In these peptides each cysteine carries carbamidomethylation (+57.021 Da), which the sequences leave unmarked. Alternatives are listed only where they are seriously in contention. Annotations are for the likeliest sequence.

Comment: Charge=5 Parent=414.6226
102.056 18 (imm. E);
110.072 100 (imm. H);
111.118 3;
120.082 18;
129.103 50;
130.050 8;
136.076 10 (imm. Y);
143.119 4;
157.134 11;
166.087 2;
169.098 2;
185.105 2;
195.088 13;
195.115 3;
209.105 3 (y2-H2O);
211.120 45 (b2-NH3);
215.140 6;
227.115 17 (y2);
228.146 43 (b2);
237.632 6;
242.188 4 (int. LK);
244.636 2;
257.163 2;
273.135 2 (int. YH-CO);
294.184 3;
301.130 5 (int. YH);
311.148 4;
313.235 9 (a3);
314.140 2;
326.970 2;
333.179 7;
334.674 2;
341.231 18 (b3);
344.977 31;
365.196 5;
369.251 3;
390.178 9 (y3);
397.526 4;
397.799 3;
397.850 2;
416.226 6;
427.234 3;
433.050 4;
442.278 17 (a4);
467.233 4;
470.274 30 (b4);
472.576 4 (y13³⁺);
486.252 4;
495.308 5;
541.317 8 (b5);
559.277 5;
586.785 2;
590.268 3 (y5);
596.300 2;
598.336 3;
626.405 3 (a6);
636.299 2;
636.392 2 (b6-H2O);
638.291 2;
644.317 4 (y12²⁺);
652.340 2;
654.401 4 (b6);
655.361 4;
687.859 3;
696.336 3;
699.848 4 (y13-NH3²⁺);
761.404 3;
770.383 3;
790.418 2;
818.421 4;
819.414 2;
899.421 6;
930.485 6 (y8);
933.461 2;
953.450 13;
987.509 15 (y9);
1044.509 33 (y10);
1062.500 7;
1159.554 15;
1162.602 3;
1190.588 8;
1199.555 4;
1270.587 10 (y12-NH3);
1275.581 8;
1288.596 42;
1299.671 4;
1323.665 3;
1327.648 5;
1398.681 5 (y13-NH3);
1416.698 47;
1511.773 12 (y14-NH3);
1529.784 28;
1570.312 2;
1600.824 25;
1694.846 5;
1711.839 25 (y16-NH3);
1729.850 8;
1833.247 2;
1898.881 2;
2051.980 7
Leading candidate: ARLEALKENGGARLAEYHA
Estimated probability: 99%
Mods: none
Elemental formula: C89H145N29O28
Theoretical neutral mass: 2068.0814 Da
Mass error: -2.3 ppm
Backbone bonds with an ion: 12 of 18
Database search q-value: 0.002
Taxon: Homo sapiens
Measured neutral mass: 2068.077 Da

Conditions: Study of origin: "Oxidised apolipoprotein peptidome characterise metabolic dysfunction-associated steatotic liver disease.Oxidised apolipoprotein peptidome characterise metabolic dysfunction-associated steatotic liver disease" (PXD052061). Species: Homo sapiens. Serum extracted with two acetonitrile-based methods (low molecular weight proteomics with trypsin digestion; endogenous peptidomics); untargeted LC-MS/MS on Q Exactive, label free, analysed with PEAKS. Experimental condition: material: serum. Enzyme: none (no digestion step). Data acquired on Q Exactive.